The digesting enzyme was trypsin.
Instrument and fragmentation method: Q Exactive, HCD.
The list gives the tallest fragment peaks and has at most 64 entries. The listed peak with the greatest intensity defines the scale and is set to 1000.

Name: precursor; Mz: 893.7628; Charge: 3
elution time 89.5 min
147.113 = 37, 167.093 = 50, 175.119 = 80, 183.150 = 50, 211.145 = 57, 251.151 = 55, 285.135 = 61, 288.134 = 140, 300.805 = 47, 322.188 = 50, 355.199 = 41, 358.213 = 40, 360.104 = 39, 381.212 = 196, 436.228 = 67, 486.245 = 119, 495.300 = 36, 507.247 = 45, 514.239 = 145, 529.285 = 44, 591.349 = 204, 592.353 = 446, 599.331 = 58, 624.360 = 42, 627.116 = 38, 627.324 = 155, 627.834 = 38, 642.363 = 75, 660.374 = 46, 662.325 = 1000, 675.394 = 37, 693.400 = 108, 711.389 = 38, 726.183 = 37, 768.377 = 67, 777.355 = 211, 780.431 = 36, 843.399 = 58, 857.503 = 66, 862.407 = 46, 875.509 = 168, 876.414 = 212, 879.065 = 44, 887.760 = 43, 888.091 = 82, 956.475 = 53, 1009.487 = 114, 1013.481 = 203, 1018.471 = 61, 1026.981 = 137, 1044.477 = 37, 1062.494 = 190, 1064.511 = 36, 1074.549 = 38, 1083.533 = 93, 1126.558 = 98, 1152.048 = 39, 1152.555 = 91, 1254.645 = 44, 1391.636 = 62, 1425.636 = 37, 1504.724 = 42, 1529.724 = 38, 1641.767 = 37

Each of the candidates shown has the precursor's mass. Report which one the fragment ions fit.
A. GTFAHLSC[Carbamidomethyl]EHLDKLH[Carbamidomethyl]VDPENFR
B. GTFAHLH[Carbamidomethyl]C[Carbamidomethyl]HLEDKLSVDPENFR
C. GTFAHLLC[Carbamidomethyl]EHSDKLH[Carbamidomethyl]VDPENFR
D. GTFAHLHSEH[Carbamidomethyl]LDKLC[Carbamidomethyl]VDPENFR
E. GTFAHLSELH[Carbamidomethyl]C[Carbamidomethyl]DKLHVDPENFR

Select E (GTFAHLSELH[Carbamidomethyl]C[Carbamidomethyl]DKLHVDPENFR). b and y ion matches: 12 for A, 12 for B, 12 for C, 12 for D and 22 for E.

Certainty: 90%
Marked peaks: 175.12 [y1], 251.15 [internal HL], 288.13 [b3-18], 322.19 [y2], 436.23 [y3], 486.25 [a5], 507.25 [y8(2+)], 514.24 [b5], 599.33 [a6], 627.32 [b6], 627.83 [y10(2+)], 662.33 [y5], 777.36 [y6], 843.40 [b8], 862.41 [y13(2+)], 876.41 [y7], 887.76 [prec-18(3+)], 888.09 [prec-17(3+)], 956.48 [b9], 1009.49 [b17(2+)], 1013.48 [y8], 1018.47 [y16-17(2+)], 1026.98 [y16(2+)], 1083.53 [y17(2+)], 1126.56 [y9], 1152.05 [y18(2+)], 1152.56 [y18(2+)+i], 1254.65 [y10], 1425.64 [b12], 1529.72 [y12]